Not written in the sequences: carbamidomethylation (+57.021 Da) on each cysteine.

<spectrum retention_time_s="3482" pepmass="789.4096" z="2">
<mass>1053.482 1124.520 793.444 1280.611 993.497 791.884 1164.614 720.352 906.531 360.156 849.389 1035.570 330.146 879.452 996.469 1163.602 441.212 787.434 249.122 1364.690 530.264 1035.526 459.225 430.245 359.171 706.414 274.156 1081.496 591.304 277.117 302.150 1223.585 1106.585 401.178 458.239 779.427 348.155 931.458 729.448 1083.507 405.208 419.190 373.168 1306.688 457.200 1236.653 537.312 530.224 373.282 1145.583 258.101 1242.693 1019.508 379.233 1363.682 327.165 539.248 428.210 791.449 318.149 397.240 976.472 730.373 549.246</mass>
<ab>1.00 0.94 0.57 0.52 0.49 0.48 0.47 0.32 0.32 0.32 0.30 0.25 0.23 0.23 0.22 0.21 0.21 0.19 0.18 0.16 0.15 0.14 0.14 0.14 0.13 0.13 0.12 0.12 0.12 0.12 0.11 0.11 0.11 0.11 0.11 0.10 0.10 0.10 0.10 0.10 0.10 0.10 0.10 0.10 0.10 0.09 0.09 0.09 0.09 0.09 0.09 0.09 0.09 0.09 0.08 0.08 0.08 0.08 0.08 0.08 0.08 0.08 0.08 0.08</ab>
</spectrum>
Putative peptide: LTAEGINTVEDFLR
Confidence in the match: fairly confident, 90%
Mods: none
Chemical formula: C69H112N18O24
Calculated mass: 1576.8097 Da
Error: -3.2 ppm
Matched intensity: 11%
Bonds covered: 5 of 13
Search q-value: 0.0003
Residues whose order the peaks leave open: L1-T2, A3-E4, T8-R14
Explained peaks: 879.452 y7 | 993.497 y8 | 1106.585 y9 | 1163.602 y10 | 1363.682 y12 | 976.472 y8-NH3 | 1145.583 y10-H2O

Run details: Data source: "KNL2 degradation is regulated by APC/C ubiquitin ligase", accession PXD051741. The sample was sourced from Arabidopsis thaliana. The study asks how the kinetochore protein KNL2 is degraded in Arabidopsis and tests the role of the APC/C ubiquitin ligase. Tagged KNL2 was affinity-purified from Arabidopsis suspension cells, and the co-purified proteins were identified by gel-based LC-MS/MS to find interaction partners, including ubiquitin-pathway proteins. The sample: extract: IgG bead affinity purification, in-gel tryptic digest. Proteins were subjected to digestion with trypsin. Instrument of acquisition: maXis.